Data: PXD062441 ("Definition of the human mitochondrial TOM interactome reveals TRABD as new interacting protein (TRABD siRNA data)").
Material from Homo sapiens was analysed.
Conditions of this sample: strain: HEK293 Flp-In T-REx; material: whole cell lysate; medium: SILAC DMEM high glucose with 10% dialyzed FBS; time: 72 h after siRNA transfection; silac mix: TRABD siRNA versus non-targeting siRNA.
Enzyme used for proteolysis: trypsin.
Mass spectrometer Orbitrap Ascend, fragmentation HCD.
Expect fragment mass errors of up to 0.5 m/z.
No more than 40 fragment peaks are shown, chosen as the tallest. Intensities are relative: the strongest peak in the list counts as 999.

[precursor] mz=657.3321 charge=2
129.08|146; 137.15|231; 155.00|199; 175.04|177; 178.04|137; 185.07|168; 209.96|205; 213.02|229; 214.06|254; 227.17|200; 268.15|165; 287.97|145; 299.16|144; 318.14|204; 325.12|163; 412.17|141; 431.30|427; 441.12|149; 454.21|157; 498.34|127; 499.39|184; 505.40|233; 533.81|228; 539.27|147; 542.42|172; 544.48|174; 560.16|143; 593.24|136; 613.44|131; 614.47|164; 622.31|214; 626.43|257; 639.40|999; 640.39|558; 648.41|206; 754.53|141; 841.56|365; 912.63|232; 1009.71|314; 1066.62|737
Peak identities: y1 +K(+8) (155.00); y2 +L (268.15); y3 +G (325.12); y5 +TL (539.27); y6 +S (626.43); y7 +Q (754.53); y8 +S (841.56); y9 +A (912.63); y10 +P (1009.71); y10++ (505.40); y11 +G (1066.62); y11++ (533.81); b6 (560.16); y1-H2O (137.15); precursor-H2O++ (648.41)
Putative peptide: SC(cam)GPASQSTLGLK(+8) - 99%
Mods: carbamidomethylation on C2 and a heavy SILAC label on K13
Chemical formula: C47[13C]6H92N14[15N]2O20S
Theoretical neutral mass: 1312.6536 Da
Explained intensity: 40%
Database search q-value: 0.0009
Protein: Nucleolar and spindle-associated protein 1 (NUSAP1, Q9BXS6)
Observed mass: 1312.650 Da
Residues the ladder does not order: S1-C2, T9-L10